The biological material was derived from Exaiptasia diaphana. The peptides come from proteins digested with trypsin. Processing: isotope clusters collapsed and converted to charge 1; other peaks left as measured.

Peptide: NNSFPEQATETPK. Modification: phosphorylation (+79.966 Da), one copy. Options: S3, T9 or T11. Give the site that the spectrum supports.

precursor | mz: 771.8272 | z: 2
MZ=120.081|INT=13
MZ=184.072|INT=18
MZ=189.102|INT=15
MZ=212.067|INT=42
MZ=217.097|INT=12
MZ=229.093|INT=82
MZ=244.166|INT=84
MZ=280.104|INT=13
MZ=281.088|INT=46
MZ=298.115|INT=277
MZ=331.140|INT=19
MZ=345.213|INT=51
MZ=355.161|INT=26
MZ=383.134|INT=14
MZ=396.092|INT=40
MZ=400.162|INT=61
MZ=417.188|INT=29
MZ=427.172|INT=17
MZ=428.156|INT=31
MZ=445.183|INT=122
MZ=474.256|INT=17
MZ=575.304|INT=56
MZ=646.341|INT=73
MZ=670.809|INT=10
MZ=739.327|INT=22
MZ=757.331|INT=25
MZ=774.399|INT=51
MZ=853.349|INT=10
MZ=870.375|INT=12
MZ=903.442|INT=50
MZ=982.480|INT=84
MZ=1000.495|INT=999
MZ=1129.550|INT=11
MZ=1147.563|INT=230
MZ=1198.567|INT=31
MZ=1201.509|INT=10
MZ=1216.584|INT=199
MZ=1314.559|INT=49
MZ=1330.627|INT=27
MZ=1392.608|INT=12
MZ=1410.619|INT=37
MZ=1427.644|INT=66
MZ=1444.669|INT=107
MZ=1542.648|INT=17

On the basis of y6 at 646.341, y9 at 1000.495 and y10 at 1147.563, the site that fits is S3, not T9. y6 at 646.341, y9 at 1000.495 and y10 at 1147.563 can be explained by S3 but not by T11. The peptide is NNS[Phospho]FPEQATETPK; the site is S3.

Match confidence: 0.99
Ion assignments: 120.081 is imm(F) | 212.067 is b2-NH3 | 229.093 is b2 | 244.166 is y2 | 298.115 is b3-H3PO4 | 345.213 is y3 | 355.161 is int. PEQ | 396.092 is b3 | 445.183 is b4-H3PO4 | 474.256 is y4 | 575.304 is y5 | 646.341 is y6 | 774.399 is y7 | 870.375 is b8-H3PO4 | 903.442 is y8 | 982.480 is y9-H2O | 1000.495 is y9 | 1129.550 is y10-H2O | 1147.563 is y10 | 1201.509 is b11-H3PO4 | 1216.584 is y11-H3PO4 | 1314.559 is y11 | 1330.627 is y12-H3PO4 | 1542.648 is parent